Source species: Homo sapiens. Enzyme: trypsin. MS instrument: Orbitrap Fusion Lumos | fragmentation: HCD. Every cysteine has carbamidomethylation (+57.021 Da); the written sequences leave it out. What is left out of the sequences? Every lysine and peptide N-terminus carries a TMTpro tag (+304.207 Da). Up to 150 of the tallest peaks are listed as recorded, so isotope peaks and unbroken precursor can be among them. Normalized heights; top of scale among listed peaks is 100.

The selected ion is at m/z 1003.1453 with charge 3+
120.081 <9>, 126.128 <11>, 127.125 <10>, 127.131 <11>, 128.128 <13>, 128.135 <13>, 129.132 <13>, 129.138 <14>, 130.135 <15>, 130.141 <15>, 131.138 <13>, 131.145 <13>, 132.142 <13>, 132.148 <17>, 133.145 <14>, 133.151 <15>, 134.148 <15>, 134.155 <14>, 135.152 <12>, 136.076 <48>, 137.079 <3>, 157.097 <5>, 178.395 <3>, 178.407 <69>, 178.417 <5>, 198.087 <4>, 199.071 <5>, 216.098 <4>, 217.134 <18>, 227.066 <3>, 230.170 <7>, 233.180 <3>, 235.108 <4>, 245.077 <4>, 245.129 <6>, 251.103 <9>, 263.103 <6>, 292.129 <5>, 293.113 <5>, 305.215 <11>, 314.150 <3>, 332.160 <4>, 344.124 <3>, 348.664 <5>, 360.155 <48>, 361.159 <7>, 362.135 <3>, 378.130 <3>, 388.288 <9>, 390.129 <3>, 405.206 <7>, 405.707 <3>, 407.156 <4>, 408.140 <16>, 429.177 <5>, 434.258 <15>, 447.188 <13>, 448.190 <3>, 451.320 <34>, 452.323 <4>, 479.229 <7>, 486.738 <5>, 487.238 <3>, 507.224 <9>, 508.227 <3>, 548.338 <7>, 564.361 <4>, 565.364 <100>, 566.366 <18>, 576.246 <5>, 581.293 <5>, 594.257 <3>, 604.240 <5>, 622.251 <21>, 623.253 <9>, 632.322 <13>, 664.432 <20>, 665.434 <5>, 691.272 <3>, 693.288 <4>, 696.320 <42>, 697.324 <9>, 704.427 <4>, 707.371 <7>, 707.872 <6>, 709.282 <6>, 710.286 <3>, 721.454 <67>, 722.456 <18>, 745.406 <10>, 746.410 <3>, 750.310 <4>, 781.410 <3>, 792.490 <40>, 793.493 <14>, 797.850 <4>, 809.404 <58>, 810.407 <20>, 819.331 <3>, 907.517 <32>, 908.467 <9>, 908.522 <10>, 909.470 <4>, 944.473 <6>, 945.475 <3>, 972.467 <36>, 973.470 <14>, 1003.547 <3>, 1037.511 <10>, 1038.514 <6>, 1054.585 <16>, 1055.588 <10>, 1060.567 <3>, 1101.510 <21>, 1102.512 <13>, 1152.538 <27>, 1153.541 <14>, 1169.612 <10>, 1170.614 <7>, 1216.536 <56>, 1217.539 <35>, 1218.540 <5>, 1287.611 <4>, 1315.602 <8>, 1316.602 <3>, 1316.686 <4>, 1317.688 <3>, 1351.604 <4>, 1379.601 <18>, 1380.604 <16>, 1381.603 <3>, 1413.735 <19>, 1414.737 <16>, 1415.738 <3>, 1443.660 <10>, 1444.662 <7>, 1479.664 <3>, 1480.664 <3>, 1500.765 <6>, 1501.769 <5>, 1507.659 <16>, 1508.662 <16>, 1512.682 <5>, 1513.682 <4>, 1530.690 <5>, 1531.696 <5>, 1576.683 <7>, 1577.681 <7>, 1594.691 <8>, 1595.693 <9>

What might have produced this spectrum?
EM[Oxidation]DLYEDYQSPFDFDAGVNK
Match confidence: high
Runners-up: none

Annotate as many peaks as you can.
m/z 451.320: y1
m/z 565.364: y2
m/z 664.432: y3
m/z 721.454: y4
m/z 792.490: y5
m/z 907.517: y6
m/z 1054.585: y7
m/z 1169.612: y8
m/z 1316.686: y9
m/z 1413.735: y10
m/z 707.371: y10^2
m/z 1500.765: y11
m/z 434.258: b1
m/z 581.293: b2
m/z 696.320: b3
m/z 809.404: b4
m/z 972.467: b5
m/z 1101.510: b6
m/z 1216.536: b7
m/z 1379.601: b8
m/z 1507.659: b9
m/z 1594.691: b10
m/z 548.338: y2-NH3
m/z 704.427: y4-NH3
m/z 632.322: b3-CH4SO
m/z 745.406: b4-CH4SO
m/z 908.467: b5-CH4SO
m/z 1037.511: b6-CH4SO
m/z 1152.538: b7-CH4SO
m/z 1315.602: b8-CH4SO
m/z 1443.660: b9-CH4SO
m/z 1530.690: b10-CH4SO
m/z 1576.683: b10-H2O
m/z 781.410: a4
m/z 944.473: a5
m/z 1351.604: a8
m/z 1479.664: a9
m/z 157.097: internal-GV
m/z 198.087: internal-QS-H2O
m/z 216.098: internal-QS
m/z 217.134: internal-PF-CO
m/z 227.066: internal-ED-H2O
m/z 235.108: internal-FD-CO
m/z 245.077: internal-ED
m/z 245.129: internal-PF
m/z 263.103: internal-FD
m/z 292.129: internal-YQ
m/z 293.113: internal-YE
m/z 314.150: internal-SPF-H2O
m/z 332.160: internal-SPF
m/z 360.155: internal-PFD
m/z 378.130: internal-DFD
m/z 390.129: internal-YED-H2O
m/z 407.156: internal-DYQ
m/z 408.140: internal-YED
m/z 447.188: internal-SPFD
m/z 507.224: internal-PFDF
m/z 622.251: internal-PFDFD
m/z 693.288: internal-PFDFDA
m/z 120.081: imm(F)
m/z 136.076: imm(Y)
m/z 305.215: cleaved tag
m/z 126.128: tag reporter
m/z 127.125: tag reporter
m/z 127.131: tag reporter
m/z 128.128: tag reporter
m/z 128.135: tag reporter
m/z 129.132: tag reporter
m/z 129.138: tag reporter
m/z 130.135: tag reporter
m/z 130.141: tag reporter
m/z 131.138: tag reporter
m/z 131.145: tag reporter
m/z 132.142: tag reporter
m/z 132.148: tag reporter
m/z 133.145: tag reporter
m/z 133.151: tag reporter
m/z 134.148: tag reporter
m/z 134.155: tag reporter
m/z 135.152: tag reporter
m/z 137.079: imm(Y) 13C
m/z 361.159: internal-PFD 13C
m/z 448.190: internal-SPFD 13C
m/z 452.323: y1 13C
m/z 508.227: internal-PFDF 13C
m/z 566.366: y2 13C
m/z 623.253: internal-PFDFD 13C
m/z 665.434: y3 13C
m/z 697.324: b3 13C
m/z 707.872: y10^2 13C
m/z 722.456: y4 13C
m/z 746.410: b4-CH4SO 13C
m/z 793.493: y5 13C
m/z 810.407: b4 13C
m/z 908.522: y6 13C
m/z 909.470: b5-CH4SO 13C
m/z 945.475: a5 13C
m/z 973.470: b5 13C
m/z 1038.514: b6-CH4SO 13C
m/z 1055.588: y7 13C
m/z 1102.512: b6 13C
m/z 1153.541: b7-CH4SO 13C
m/z 1170.614: y8 13C
m/z 1217.539: b7 13C
m/z 1218.540: b7 13C2
m/z 1316.602: b8-CH4SO 13C
m/z 1317.688: y9 13C
m/z 1380.604: b8 13C
m/z 1381.603: b8 13C2
m/z 1414.737: y10 13C
m/z 1415.738: y10 13C2
m/z 1444.662: b9-CH4SO 13C
m/z 1480.664: a9 13C
m/z 1501.769: y11 13C
m/z 1508.662: b9 13C
m/z 1531.696: b10-CH4SO 13C
m/z 1577.681: b10-H2O 13C
m/z 1595.693: b10 13C

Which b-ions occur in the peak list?
b1, b2, b3, b4, b5, b6, b7, b8, b9 and b10.

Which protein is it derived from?
Tumor protein D52 (TPD52, P55327), residues 5 to 24.